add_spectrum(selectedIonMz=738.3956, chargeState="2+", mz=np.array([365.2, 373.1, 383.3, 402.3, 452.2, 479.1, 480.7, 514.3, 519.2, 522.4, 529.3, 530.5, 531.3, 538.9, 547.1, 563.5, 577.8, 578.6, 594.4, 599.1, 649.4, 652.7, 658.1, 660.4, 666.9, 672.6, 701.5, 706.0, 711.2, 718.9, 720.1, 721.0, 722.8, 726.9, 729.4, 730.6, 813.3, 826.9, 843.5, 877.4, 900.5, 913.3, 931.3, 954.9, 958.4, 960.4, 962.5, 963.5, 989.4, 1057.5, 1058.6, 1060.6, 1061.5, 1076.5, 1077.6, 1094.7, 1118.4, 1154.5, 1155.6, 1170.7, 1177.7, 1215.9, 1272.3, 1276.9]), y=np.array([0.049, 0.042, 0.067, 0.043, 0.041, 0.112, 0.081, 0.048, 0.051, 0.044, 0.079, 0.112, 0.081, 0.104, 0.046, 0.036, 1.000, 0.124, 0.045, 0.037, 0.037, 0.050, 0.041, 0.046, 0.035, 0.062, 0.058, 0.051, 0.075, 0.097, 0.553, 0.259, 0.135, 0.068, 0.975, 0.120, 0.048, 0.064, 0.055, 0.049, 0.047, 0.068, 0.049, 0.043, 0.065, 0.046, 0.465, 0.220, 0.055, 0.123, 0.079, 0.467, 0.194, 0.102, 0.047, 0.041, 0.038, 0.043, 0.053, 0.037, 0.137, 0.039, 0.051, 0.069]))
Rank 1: QAVTNPVNTVYAAK
Probability correct: 0.95
Modified residues: none; Formula: C65H106N18O21; Monoisotopic mass: 1474.7780 Da; Explained intensity: 30%; Precursor neutral mass: 1474.777 Da; Residues the ladder does not order: Q1-V3, P6-V10, Y11-K14
Labelled peaks: 383.3 = b4-NH3; 452.2 = y4; 514.3 = b5; 538.9 = y10^2; 594.4 = b6-NH3; 729.4 = prec-H2O^2; 962.5 = y9; 963.5 = y9 iso1; 1076.5 = y10; 1077.6 = y10 iso1; 1170.7 = b11-NH3; 1177.7 = y11

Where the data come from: Sampled organism(s): Ceratopteris richardii. Peptides were produced with trypsin as the protease. Instrument: Orbitrap Fusion. Fragment tolerance: 0.5 m/z.